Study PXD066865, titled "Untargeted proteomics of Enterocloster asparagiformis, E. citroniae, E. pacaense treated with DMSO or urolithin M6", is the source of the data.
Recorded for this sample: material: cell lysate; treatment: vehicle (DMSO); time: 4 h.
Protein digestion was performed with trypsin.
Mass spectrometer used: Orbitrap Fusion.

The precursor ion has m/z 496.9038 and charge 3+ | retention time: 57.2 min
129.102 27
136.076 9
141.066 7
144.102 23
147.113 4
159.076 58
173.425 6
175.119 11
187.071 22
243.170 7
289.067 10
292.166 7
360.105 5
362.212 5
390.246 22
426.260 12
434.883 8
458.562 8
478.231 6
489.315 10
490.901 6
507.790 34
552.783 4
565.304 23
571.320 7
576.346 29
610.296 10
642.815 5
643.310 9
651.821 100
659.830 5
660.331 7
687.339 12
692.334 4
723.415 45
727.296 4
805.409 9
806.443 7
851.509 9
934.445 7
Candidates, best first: unknown
Measured neutral mass: 1487.690 Da